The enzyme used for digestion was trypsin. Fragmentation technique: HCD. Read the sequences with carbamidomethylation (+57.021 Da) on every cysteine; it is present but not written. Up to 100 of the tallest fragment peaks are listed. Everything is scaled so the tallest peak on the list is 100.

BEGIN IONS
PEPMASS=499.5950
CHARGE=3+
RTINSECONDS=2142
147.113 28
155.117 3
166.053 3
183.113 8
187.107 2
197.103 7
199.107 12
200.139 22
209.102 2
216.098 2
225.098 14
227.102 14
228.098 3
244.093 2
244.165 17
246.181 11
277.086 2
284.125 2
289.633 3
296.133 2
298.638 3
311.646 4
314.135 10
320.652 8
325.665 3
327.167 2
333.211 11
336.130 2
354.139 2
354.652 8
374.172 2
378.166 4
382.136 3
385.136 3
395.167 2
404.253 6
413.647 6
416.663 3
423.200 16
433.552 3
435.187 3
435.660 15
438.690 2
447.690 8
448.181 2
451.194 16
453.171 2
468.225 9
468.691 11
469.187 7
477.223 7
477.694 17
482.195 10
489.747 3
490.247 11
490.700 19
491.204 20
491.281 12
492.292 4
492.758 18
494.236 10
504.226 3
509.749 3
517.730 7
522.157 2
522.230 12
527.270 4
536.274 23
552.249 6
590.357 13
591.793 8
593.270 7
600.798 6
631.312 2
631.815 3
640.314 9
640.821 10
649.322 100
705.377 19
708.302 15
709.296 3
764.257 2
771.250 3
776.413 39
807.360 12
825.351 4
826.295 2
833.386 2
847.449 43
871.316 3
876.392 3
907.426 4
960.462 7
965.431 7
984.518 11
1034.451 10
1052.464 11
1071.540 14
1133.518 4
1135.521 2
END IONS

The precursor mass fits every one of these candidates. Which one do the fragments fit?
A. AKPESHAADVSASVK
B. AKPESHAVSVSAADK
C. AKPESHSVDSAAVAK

Option A. b and y ions matched in the spectrum: 17 for A, 11 for B and 11 for C.

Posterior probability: 0.99
Identified fragments:
ion	m/z
y13(2+)	649.322
y9	847.449
y8	776.413
y1	147.113
y11(2+)	536.274
b2	200.139
y7	705.377
y10(2+)	492.758
internal-PESH	451.194
y11	1071.540
internal-PE	227.102
internal-SH	225.098
internal-PESHA	522.230
y5	491.281
internal-PE-CO	199.107
y3	333.211
y2	246.181
y10	984.518
y13-H2O(2+) iso1	640.821
internal-PES	314.135
y13-H2O(2+)	640.314
b2-NH3	183.113
y12-H2O(2+)	591.793
internal-PESHAA	593.270
internal-SH-CO	197.103
y12(2+)	600.798
y4	404.253
b9	907.426
y11-H2O(2+)	527.270
b6(2+)	325.665
internal-SHA	296.133
internal-HA	209.102
internal-HAAD	395.167
internal-ESH-H2O	336.130
internal-VS	187.107
internal-ESH	354.139